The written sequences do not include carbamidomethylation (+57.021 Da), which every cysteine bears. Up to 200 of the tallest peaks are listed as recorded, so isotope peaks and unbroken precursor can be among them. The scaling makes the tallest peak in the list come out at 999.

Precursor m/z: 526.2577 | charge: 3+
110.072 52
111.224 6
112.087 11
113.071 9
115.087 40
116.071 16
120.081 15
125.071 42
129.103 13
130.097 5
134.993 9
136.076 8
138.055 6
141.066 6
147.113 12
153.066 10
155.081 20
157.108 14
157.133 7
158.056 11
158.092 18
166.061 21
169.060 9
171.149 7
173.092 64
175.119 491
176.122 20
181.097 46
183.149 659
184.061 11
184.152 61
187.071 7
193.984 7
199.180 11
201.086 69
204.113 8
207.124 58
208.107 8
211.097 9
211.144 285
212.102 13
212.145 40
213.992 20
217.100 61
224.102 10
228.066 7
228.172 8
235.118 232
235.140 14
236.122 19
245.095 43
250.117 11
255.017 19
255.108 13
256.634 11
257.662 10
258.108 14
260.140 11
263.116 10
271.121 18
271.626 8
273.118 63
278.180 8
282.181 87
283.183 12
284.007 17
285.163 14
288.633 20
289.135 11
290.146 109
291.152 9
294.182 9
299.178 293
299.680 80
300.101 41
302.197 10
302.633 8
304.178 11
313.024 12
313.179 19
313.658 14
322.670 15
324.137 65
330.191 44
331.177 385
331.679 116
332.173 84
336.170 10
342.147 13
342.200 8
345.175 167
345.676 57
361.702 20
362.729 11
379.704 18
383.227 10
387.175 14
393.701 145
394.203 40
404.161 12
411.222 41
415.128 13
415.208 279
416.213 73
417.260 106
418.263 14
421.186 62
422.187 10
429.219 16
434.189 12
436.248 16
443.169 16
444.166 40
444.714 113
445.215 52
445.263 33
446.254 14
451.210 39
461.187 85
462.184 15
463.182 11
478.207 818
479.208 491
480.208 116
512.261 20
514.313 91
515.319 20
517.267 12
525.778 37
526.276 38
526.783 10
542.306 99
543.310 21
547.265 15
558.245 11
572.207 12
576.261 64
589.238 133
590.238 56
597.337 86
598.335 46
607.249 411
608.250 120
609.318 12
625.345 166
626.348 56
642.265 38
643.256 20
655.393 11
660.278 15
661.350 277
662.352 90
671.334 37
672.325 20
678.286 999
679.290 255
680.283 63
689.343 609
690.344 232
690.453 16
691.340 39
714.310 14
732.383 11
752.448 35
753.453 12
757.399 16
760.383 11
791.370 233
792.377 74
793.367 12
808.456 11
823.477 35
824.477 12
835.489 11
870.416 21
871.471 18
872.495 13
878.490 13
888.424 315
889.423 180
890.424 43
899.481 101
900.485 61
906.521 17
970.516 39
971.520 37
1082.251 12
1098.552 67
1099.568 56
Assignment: M(+15.99)PPHPLPLAEGMDR [0.99]
Modified residues: oxidation on M1
Molecular formula: C68H109N19O20S2
Mass error: -1.6 ppm
Explained intensity: 77%
Backbone bonds with an ion: 12 of 13
Protein match: Uncharacterized protein C8orf74 (C8orf74, Q6P047)
Protein positions: 146-159
Precursor neutral mass: 1575.751 Da
Identified fragments:
110.072,immonium H
112.087,immonium R-17
157.108,y1-18
158.092,y1-17
169.060,internal-EG-18
173.092,internal-AE-28
175.119,y1
176.122,y1 isotope
181.097,b2-64
183.149,internal-PL-28
184.152,internal-PL-28 isotope
187.071,internal-EG
201.086,internal-AE
207.124,internal-PH-28
211.097,y3^2+
211.144,internal-PL
212.145,internal-PL isotope
217.100,a2
235.118,internal-PH
236.122,internal-PH isotope
245.095,b2
258.108,internal-AEG
273.118,y2-17
282.181,internal-PLA
283.183,internal-PLA isotope
288.633,b5^2+
289.135,b5^2+ isotope
290.146,y2
291.152,y2 isotope
324.137,b3-18
332.173,internal-PPH
336.170,b6-18^2+
342.147,b3
345.175,b6^2+
345.676,b6^2+ isotope
393.701,b7^2+
394.203,b7^2+ isotope
404.161,y3-17
411.222,internal-PLAE
415.208,b4-64
416.213,b4-64 isotope
421.186,y3
422.187,y3 isotope
444.714,y8^2+
445.215,y8^2+ isotope
478.207,y4
479.208,y4 isotope
480.208,y4 2nd isotope
512.261,b5-64
542.306,internal-PPHPL
543.310,internal-PPHPL isotope
558.245,b5-18
576.261,b5
589.238,y5-18
590.238,y5-18 isotope
607.249,y5
608.250,y5 isotope
625.345,b6-64
626.348,b6-64 isotope
655.393,internal-PHPLPL
660.278,y6-18
661.350,a6
662.352,a6 isotope
671.334,b6-18
678.286,y6
679.290,y6 isotope
689.343,b6
690.344,b6 isotope
791.370,y7
792.377,y7 isotope
870.416,y8-18
888.424,y8
889.423,y8 isotope
890.424,y8 2nd isotope
899.481,b8
900.485,b8 isotope
906.521,b9-64
970.516,b9
971.520,b9 isotope
1098.552,y10

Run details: The material is from Homo sapiens. Frag. method: HCD.